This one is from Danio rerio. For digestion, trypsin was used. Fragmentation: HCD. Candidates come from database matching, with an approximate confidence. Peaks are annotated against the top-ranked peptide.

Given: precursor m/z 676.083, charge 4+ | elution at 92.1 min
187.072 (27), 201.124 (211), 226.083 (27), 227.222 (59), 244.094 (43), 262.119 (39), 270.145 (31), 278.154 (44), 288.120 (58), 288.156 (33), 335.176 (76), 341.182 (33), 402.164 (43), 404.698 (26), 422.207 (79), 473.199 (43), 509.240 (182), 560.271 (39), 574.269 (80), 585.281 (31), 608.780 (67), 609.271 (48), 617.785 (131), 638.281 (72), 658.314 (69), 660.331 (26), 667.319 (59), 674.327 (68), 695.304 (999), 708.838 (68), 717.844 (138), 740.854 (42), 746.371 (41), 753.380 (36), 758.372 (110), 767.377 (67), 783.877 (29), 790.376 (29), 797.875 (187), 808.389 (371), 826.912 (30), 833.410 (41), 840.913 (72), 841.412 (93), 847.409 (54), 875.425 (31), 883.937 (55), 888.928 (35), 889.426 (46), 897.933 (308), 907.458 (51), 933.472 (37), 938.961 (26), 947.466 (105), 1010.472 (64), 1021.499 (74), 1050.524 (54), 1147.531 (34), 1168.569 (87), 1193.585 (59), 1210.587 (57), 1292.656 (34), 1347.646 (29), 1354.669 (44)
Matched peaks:
m/z 278.154: y2
m/z 335.176: y3
m/z 422.207: y4
m/z 509.240: y5
m/z 638.281: y6
m/z 695.304: y7
m/z 808.389: y8
m/z 404.698: y8++
m/z 907.458: y9
m/z 1021.499: y10
m/z 1168.569: y11
m/z 1354.669: y13
m/z 746.371: y14++
m/z 1050.524: y19++
m/z 201.124: b2
m/z 288.156: b3
m/z 1210.587: b11
m/z 1347.646: b12
m/z 674.327: b12++
m/z 717.844: b13++
m/z 767.377: b14++
m/z 840.913: b15++
m/z 897.933: b16++
m/z 947.466: b17++
m/z 790.376: y8-H2O
m/z 270.145: b3-H2O
m/z 341.182: b4-H2O
m/z 708.838: b13-H2O++
m/z 758.372: b14-H2O++
m/z 888.928: b16-H2O++
m/z 889.426: b16-NH3++
m/z 938.961: b17-NH3++
m/z 187.072: internal-GE
m/z 226.083: internal-EN-H2O
m/z 244.094: internal-EN
m/z 262.119: internal-FN
m/z 288.120: internal-SAE
m/z 402.164: internal-SAEN
m/z 841.412: b15++ iso1
Sequence: SISAENPFHNIHSVFNVIGESSGMK
Est. probability: 99%
Modified residues: none; Calculated monoisotopic mass: 2700.2966 Da; Matched intensity: 74%; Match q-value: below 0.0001; Precursor neutral mass: 2700.303 Da; Residues whose order the peaks leave open: S1-I2, A4-N6, P7-I11, M24-K25